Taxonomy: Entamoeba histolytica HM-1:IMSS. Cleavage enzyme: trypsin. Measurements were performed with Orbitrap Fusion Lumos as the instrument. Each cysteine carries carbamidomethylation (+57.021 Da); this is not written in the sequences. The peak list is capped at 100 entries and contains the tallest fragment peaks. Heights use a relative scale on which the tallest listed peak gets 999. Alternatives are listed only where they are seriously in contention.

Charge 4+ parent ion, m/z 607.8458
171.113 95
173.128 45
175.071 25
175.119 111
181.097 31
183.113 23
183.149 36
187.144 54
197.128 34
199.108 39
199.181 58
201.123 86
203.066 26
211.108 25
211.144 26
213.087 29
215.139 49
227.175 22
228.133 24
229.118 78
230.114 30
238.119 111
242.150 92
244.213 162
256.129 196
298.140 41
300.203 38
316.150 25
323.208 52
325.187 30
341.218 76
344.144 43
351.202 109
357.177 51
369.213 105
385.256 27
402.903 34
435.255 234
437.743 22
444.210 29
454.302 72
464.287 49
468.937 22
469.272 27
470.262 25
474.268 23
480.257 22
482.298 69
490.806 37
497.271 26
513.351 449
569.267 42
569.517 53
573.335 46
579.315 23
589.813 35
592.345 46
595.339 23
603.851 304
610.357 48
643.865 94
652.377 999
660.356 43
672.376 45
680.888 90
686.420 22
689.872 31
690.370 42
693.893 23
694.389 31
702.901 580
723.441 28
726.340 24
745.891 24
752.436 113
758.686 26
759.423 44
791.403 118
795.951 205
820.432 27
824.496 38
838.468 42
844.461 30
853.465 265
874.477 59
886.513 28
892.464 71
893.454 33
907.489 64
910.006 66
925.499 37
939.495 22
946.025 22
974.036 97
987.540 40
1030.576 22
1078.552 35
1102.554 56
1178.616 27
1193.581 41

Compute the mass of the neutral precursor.
By the relation M = (m/z − 1.00728) × 4, M is 2427.354 Da.

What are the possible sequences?
GPTLIGALDSVTPPERPVDKPLR (prob. 0.99)

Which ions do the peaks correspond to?
y11++ (652.377), y12++ (702.901), y4+ (513.351), y10++ (603.851), y15++ (853.465), y11+++ (435.255), y14++ (795.951), b3+ (256.129), y13++ (752.436), b3-H2O+ (238.119), y1+ (175.119), b4-H2O+ (351.202), b4+ (369.213), y18++ (974.036), internal IG (171.113), y11-NH3++ (643.865), internal IGA (242.150), internal VT (201.123), internal LD (229.118), a4+ (341.218), a5+ (454.302), b5+ (482.298), y16++ (910.006), b10-H2O+ (907.489), internal LI-CO (199.181), internal TL-CO (187.144), internal GALD (357.177), internal TL (215.139), b5-H2O+ (464.287), b7+ (610.357), b7-H2O+ (592.345), internal VT-CO (173.128), b9+ (838.468), internal LDS-H2O (298.140), internal PT (199.108), y7+ (824.496), y8++ (490.806), b10+ (925.499), internal PL-CO (183.149), y10+++ (402.903), internal PV (197.128), internal PT-H2O (181.097), y12-NH3++ (694.389), y15-H2O++ (844.461), b8+ (723.441), y3+ (385.256), y12+++ isotope (469.272), internal PL (211.144), internal DS (203.066), internal DS-CO (175.071), internal LDS (316.150), a3+ (228.133), internal VT-H2O (183.113), y10-NH3++ (595.339), y12-H2O++ (693.893), internal LI (227.175), internal PPER (480.257), y19++ (1030.576), y12+++ (468.937)

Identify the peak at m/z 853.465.
The signal at m/z 853.465 corresponds to y15++, namely the last 15 residues (DSVTPPERPVDKPLR), charge 2+.

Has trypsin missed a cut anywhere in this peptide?
It has none.

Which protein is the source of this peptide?
Elongation factor 1-alpha (EHI_011210, P31018), residues 211 to 233; number of other genes with the same peptide: 1.